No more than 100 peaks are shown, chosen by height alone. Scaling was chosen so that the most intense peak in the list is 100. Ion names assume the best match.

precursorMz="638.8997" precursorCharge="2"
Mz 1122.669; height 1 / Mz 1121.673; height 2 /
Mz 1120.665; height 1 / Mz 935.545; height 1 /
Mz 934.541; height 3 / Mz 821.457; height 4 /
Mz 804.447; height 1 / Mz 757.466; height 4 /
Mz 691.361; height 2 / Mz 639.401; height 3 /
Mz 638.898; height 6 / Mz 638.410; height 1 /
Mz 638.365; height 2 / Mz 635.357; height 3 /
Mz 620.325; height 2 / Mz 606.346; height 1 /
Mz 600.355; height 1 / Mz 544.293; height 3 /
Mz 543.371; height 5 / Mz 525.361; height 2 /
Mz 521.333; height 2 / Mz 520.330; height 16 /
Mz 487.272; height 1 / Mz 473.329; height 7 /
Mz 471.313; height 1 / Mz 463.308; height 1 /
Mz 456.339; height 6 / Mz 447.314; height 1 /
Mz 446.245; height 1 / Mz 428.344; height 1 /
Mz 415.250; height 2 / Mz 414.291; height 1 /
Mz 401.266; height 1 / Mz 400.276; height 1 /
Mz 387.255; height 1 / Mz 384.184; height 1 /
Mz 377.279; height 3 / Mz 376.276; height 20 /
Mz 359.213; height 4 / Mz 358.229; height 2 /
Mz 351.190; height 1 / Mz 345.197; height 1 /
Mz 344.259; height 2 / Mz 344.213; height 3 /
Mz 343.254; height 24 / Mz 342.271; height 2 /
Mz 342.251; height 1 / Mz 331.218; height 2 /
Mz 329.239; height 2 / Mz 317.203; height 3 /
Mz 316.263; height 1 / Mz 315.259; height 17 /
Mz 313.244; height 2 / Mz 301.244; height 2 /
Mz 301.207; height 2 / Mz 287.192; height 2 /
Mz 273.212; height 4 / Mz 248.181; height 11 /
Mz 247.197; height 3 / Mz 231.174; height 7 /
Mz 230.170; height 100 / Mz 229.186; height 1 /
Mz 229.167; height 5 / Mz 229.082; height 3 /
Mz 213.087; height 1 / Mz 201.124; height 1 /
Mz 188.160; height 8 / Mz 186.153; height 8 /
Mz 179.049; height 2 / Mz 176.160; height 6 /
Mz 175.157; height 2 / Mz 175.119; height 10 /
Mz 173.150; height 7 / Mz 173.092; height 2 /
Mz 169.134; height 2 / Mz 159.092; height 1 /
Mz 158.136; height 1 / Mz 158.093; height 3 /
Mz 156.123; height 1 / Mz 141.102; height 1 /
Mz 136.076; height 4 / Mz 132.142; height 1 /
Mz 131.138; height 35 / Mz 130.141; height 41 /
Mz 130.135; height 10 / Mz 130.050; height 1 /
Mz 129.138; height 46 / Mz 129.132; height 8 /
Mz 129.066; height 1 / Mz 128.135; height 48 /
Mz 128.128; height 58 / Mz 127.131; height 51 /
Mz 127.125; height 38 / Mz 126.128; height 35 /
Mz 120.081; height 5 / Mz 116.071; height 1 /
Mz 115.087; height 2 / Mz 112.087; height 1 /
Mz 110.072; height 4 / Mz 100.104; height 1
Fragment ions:
376.28	y1
463.31	y2
520.33	y3
635.36	y4
821.46	y6
934.54	y7
343.25	b1
456.34	b2
543.37	b3
757.47	b5
525.36	b3-H2O
315.26	a1
428.34	a2
638.90	prec²⁺
230.17	cleaved tag
126.13	reporter ion
127.13	reporter ion
127.13	reporter ion
128.13	reporter ion
128.14	reporter ion
129.13	reporter ion
129.14	reporter ion
130.14	reporter ion
130.14	reporter ion
131.14	reporter ion
132.14	reporter ion iso1
231.17	cleaved tag iso1
316.26	a1 iso1
344.26	b1 iso1
377.28	y1 iso1
521.33	y3 iso1
639.40	prec²⁺ iso1
935.55	y7 iso1
Top hit: [+229.1629]-IISVDGSK[+229.1629]
How sure: very strong
Other possibilities: none in contention
Chemical formula: C51[13C]8H103N11[15N]2O17
Monoisotopic mass: 1275.7804 Da
Precursor error: +3.5 ppm
Share of listed intensity explained: 78%
Protein's organism: Emiliania huxleyi
Order taken from the database: none

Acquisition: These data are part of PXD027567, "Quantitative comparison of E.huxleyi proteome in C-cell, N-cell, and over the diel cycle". Biological source: Emiliania huxleyi. Proteins were proteolysed with trypsin. MS/MS on Q Exactive HF, fragmentation by HCD.